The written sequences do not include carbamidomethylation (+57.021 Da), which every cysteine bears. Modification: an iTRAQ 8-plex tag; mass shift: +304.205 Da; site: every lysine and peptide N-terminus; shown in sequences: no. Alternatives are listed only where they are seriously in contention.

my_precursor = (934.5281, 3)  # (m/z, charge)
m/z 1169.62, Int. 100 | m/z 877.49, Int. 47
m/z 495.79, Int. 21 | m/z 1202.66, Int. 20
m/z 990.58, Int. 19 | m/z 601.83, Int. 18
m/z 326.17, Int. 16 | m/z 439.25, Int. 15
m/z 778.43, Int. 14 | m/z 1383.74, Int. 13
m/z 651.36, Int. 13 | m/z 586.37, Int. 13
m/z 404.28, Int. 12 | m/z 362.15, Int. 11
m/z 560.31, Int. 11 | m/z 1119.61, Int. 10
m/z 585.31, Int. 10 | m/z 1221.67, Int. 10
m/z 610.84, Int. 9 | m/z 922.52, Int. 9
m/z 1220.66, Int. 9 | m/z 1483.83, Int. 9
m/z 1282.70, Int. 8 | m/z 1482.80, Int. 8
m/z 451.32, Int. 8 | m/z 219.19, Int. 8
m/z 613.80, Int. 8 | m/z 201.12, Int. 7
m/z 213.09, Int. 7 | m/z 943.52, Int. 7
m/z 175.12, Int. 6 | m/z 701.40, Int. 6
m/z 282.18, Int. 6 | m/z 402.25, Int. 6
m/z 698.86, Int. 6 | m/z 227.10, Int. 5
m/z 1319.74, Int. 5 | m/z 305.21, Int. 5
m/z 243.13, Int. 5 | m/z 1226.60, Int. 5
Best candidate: VSTEGVIETVVTLPEEIDAIQVR (highly likely, 90%)
Modifications: only the fixed ones
Chemical formula: C116[13C]7H209N30[15N]O42
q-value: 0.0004
Neutral mass: 2800.562 Da
Order not shown by the fragments: S2-G5, P14-E15, E16-I17, A19-I20, Q21-V22
Ions assigned:
* 175.12 = y(1)+
* 201.12 = internal TV
* 227.10 = internal PE
* 243.13 = internal IE
* 305.21 = tag ion
* 402.25 = y(3)+
* 404.28 = b(1)+
* 585.31 = y(10)++
* 586.37 = y(5)+
* 701.40 = y(6)+
* 778.43 = b(5)+
* 877.49 = b(6)+
* 943.52 = y(8)+
* 990.58 = b(7)+
* 1119.61 = b(8)+
* 1169.62 = y(10)+
* 1202.66 = b(9)-H2O+
* 1220.66 = b(9)+
* 1221.67 = b(9)+ isotope
* 1282.70 = y(11)+
* 1319.74 = b(10)+
* 1383.74 = y(12)+
* 1482.80 = y(13)+

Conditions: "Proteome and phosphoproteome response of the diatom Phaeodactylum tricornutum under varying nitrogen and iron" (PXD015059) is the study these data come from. Sample: Phaeodactylum tricornutum. Recorded for this sample: material: cells. Digested with trypsin. The data come from LTQ Orbitrap Velos.